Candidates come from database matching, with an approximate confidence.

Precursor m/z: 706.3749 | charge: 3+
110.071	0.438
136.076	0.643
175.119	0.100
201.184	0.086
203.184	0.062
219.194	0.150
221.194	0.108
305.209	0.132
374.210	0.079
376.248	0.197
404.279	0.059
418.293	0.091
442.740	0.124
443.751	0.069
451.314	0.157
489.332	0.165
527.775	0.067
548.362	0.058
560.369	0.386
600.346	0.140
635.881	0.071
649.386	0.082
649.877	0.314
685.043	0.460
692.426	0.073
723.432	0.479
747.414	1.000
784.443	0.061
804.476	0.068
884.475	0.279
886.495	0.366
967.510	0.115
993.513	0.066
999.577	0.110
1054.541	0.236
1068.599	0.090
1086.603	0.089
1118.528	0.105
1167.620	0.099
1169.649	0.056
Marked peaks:
175.119: y1
747.414: y6
374.210: y6^2
884.475: y7
442.740: y7^2
1118.528: y9
376.248: b1
489.332: b2
560.369: b3
723.432: b4
886.495: b5
999.577: b6
1086.603: b7
967.510: y8-CH4SO
1054.541: y9-CH4SO
1167.620: y10-CH4SO
1068.599: b7-H2O
1169.649: b8-CH4SO
685.043: parent-CH4SO^3
110.071: immonium H
136.076: immonium Y
305.209: tag ion
Best match: (itraq8)-AIAYYLSM(ox)HPNLFTR, near certain, 99%
Chemical formula: C91[13C]7H149N24[15N]O25S
Mass error: -2.5 ppm
Explained intensity: 76%
Bond coverage: 10 of 14
Source protein: Clathrin heavy chain (CHC, B7G4Y3)
Position in protein: 1417-1431
Organism: Phaeodactylum tricornutum
Observed mass: 2116.103 Da
Stretches of unproven order: P10-T14

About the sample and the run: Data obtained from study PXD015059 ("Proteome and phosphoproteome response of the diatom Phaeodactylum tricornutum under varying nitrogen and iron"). Species sampled: Phaeodactylum tricornutum. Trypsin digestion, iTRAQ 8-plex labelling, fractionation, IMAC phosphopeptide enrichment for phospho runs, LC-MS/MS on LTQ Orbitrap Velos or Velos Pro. Peptides were produced with trypsin as the protease. Measured on LTQ Orbitrap Velos.